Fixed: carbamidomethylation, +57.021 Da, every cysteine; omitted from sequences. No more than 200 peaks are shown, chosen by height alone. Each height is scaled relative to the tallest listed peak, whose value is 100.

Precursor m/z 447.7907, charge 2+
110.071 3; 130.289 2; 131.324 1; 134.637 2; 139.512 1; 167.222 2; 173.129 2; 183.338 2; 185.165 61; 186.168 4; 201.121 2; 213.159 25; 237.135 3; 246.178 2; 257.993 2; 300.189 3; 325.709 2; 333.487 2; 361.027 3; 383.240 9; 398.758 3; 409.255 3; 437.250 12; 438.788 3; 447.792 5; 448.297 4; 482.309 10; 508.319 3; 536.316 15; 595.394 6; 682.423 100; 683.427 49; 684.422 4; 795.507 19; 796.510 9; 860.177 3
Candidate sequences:
- VLSLVHVK | 0.99
PTMs: none | Calculated mass: 893.5698 Da | Precursor error: -3.3 ppm | Explained intensity: 87% | Protein: C-Jun-amino-terminal kinase-interacting protein 3 (MAPK8IP3, Q9UPT6) | Measured neutral mass: 893.567 Da | Residues whose order the peaks leave open: V7-K8
Assigned peaks: immonium H at 110.071, int LS-CO at 173.129, a2 at 185.165, a2 isotope at 186.168, int LS at 201.121, b2 at 213.159, int VH at 237.135, y2 at 246.178, b3 at 300.189, y3 at 383.240, int SLVH at 437.250, p-H2O(2+) at 438.788, p(2+) at 447.792, p(2+) isotope at 448.297, y4 at 482.309, y5 at 595.394, y6 at 682.423, y6 isotope at 683.427, y7 at 795.507, y7 isotope at 796.510

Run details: Sample source (organism): Homo sapiens. Dissociation method: HCD.